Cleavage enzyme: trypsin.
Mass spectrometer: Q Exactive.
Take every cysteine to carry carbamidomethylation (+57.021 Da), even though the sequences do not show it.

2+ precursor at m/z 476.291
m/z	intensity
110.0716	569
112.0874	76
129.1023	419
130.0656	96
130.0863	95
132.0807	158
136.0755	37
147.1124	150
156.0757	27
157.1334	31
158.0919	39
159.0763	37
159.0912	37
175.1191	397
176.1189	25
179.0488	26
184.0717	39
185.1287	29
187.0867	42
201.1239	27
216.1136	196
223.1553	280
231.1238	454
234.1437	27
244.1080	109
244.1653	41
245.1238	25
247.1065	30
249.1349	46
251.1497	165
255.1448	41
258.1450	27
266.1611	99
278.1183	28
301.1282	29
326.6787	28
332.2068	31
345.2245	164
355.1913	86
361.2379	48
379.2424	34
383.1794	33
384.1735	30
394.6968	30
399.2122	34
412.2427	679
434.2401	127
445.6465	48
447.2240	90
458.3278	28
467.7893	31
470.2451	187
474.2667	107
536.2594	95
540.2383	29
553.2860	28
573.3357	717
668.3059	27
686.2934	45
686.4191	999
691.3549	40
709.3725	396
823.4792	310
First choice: KHIVEGLR
Certainty: 0.99
Modifications: none | Calculated monoisotopic mass: 950.5661 Da | Bond coverage: 6 of 7 | Observed mass: 950.567 Da
Peaks accounted for: 686.42 [y(6)], 573.34 [y(5)], 412.24 [y(7)^2], 110.07 [imm. H], 175.12 [y(1)], 823.48 [y(7)], 223.16 [internal-HI-CO], 251.15 [internal-HI], 345.22 [y(3)], 474.27 [y(4)], 266.16 [b(2)], 112.09 [imm. R-NH3], 361.24 [b(3)-H2O], 249.13 [b(2)-NH3], 158.09 [y(1)-NH3], 379.24 [b(3)]